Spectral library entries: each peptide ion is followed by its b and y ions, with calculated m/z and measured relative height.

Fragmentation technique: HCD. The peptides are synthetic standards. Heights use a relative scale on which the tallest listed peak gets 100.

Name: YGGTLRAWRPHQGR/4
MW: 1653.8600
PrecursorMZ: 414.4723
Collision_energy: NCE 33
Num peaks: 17
175.119 7 y1
221.092 1 b2
232.140 1 y2
249.133 1 y4++
297.659 3 y5++
354.526 1 b9+++
360.195 2 b7++
360.199 2 y3
375.710 2 y6++
459.925 2 y11+++
468.749 2 y7++
478.932 13 y12+++
497.258 2 y4
497.940 100 y13+++
504.268 6 y8++
531.286 2 b9++
594.311 9 y5

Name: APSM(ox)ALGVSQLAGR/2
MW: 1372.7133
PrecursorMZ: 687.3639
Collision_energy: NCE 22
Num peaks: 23
169.097 9 b2
232.140 24 y2
256.129 4 b3
303.178 19 y3
403.165 20 b4
416.262 5 y4
474.202 27 b5
544.320 7 y5
587.286 42 b6
603.319 21 y12++
631.352 64 y6
644.307 10 b7
651.845 57 y13++
730.421 22 y7
743.376 36 b8
787.442 100 y8
830.408 4 b9
900.526 45 y9
958.466 4 b10
971.563 29 y10
1071.550 5 b11
1142.587 11 b12
1205.631 23 y12

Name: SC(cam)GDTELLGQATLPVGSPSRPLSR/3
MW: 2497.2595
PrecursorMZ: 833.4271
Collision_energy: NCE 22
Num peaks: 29
175.119 1 y1
248.070 19 b2
305.091 2 b3
358.214 1 y6++
406.741 3 y7++
420.118 8 b4
472.288 1 y4
478.767 4 y9++
521.166 4 b5
576.828 22 y11++
633.370 5 y12++
650.209 8 b6
683.894 12 y13++
719.412 19 y14++
763.293 12 b7
783.442 15 y15++
811.952 100 y16++
868.494 37 y17++
876.377 15 b8
925.036 21 y18++
933.398 3 b9
989.558 11 y19++
1013.997 1 b20++
1040.081 9 y20++
1061.457 2 b10
1097.595 4 y21++
1126.106 29 y22++
1132.494 2 b11
1346.626 2 b13

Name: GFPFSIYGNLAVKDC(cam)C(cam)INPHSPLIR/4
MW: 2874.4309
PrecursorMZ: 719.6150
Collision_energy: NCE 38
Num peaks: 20
175.119 100 y1
205.097 24 b2
288.203 10 y2
302.150 12 b3
361.719 12 y6++
410.245 25 y7++
498.340 44 y4
585.372 58 y5
683.840 8 y11++
722.431 10 y6
741.353 9 y12++
805.401 25 y13++
819.484 95 y7
854.935 24 y14++
890.453 18 y15++
933.526 32 y8
1032.527 16 y18++
1366.672 8 y11
1481.699 20 y12
1609.794 8 y13

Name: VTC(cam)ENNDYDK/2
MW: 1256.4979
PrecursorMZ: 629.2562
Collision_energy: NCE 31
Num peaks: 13
147.113 19 y1
201.123 37 b2
262.140 16 y2
425.203 16 y3
490.197 2 b4
529.198 54 y8++
540.230 10 y4
579.722 31 y9++
654.273 12 y5
768.316 48 y6
897.358 60 y7
1057.389 100 y8
1158.437 32 y9

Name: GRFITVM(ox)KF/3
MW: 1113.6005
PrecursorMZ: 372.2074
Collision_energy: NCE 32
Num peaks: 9
166.086 100 y1
214.130 13 b2
288.169 4 b5++
294.181 17 y2
361.198 17 b3
441.217 12 y3
474.282 9 b4
540.285 3 y4
575.330 8 b5

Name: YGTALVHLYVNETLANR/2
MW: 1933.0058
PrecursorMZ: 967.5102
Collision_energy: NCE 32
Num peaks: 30
175.119 10 y1
221.092 2 b2
289.162 3 y2
322.140 9 b3
360.199 4 y3
393.177 10 b4
473.283 4 y4
506.261 14 b5
574.331 12 y5
605.329 8 b6
665.349 31 y11++
703.373 4 y6
714.883 8 y12++
742.388 22 b7
771.425 3 y13++
806.944 3 y14++
817.416 17 y7
855.472 17 b8
857.468 3 y15++
885.979 3 y16++
916.485 24 y8
1018.536 7 b9
1079.548 79 y9
1117.604 4 b10
1192.632 62 y10
1231.647 2 b11
1329.691 100 y11
1360.690 2 b12
1428.759 33 y12
1541.844 6 y13

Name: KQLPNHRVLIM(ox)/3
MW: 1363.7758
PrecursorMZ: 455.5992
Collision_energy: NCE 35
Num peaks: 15
166.053 100 y1
257.161 5 b2
279.137 12 y2
370.245 14 b3
437.754 13 b7++
487.288 16 b8++
498.276 7 y8++
543.830 41 b9++
581.341 2 b5
600.372 11 b10++
647.391 3 y5
784.450 3 y6
898.493 2 y7
995.545 4 y8
1086.653 2 b9

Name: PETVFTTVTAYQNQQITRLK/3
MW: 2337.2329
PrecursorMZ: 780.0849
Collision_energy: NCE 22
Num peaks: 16
147.113 4 y1
227.103 51 b2
328.150 24 b3
427.219 19 b4
574.287 8 b5
675.335 6 b6
732.402 14 y12++
781.936 10 y13++
832.460 22 y14++
875.451 3 b8
882.984 46 y15++
956.518 90 y16++
1006.052 23 y17++
1047.536 5 b10
1056.576 100 y18++
1121.097 19 y19++

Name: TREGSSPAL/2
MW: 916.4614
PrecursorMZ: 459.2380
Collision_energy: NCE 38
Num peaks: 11
132.102 35 y1
203.139 4 y2
258.156 5 b2
300.192 12 y3
358.172 1 b7++
387.199 2 b3
444.220 5 b4
531.252 9 b5
618.284 100 b6
715.337 5 b7
786.374 24 b8

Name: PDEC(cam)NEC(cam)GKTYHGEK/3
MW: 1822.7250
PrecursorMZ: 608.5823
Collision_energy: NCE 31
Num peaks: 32
147.113 9 y1
213.087 20 b2
276.155 3 y2
333.177 17 y3
342.130 11 b3
367.677 1 y6++
431.725 1 y7++
460.235 4 y8++
470.236 8 y4
502.160 4 b4
540.251 13 y9++
596.224 3 b10++
604.772 4 y10++
616.203 4 b5
633.299 7 y5
661.793 10 y11++
677.756 2 b11++
734.347 18 y6
741.809 26 y12++
745.246 6 b6
746.285 7 b12++
774.796 4 b13++
806.330 45 y13++
839.317 12 b14++
862.442 3 y7
863.843 100 y14++
919.463 11 y8
962.298 1 b8
1079.494 6 y9
1090.393 2 b9
1208.536 2 y10
1322.579 2 y11

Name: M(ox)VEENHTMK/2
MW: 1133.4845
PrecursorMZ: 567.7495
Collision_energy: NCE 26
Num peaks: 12
147.113 23 y1
247.111 42 b2
278.153 13 y2
376.154 18 b3
379.201 15 y3
444.698 11 y7++
516.260 7 y4
630.303 7 y5
756.298 9 b6
759.345 24 y6
888.388 100 y7
987.456 13 y8